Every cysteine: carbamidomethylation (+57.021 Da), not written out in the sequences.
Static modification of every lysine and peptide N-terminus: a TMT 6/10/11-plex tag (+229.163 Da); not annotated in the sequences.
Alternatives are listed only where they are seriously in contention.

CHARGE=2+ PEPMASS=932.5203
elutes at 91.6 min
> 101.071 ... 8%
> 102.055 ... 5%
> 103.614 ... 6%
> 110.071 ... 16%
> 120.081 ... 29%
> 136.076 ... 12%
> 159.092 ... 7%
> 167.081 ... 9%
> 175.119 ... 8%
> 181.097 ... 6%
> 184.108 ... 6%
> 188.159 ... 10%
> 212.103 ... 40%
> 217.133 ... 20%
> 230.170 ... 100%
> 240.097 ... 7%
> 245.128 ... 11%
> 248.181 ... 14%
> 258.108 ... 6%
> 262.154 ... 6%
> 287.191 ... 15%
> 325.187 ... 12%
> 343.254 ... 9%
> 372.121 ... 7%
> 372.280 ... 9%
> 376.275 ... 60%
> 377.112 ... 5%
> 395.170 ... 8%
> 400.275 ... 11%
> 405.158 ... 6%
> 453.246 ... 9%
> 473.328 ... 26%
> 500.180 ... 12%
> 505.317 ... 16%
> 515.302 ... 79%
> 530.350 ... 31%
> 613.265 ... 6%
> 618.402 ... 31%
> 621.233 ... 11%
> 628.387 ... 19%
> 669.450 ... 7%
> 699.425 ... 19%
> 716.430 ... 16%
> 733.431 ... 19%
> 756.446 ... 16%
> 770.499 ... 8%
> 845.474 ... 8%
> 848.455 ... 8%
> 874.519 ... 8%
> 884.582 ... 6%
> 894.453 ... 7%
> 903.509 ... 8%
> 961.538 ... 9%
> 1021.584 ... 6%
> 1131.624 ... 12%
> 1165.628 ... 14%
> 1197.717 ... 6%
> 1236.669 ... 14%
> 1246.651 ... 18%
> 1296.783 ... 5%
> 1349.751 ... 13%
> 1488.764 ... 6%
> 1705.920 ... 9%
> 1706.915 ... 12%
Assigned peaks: 376.275 y1 +K | 505.317 y2 +E | 618.402 y3 +L | 733.431 y4 +D | 848.455 y5 +D | 961.538 y6 +L | 1165.628 y8 +GF | 1236.669 y9 +A | 1349.751 y10 +L | 287.191 b1 +G | 400.275 b2 +L | 515.302 b3 +D | 628.387 b4 +L | 699.425 b5 +A | 756.446 b6 +G | 903.509 b7 +F | 1131.624 b9 +LD | 1246.651 b10 +D | 1488.764 b12 +LE | 372.280 a2 | 102.055 immonium E | 120.081 immonium F | 230.170 cleaved tag
Peptide: GLDLAGFLDDLEK [high]
Formula: C79[13C]8H140N16[15N]2O26
Theoretical neutral mass: 1863.0395 Da
Intensity explained: 55%
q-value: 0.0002
Protein: Aspartate aminotransferase (GOT1, I3IUQ2)
Location: 165-177
Residues the ladder does not order: none

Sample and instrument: Sample origin: Oreochromis niloticus niloticus. Experimental condition: fraction: 10. Digested with trypsin. Measured on Q Exactive (HCD).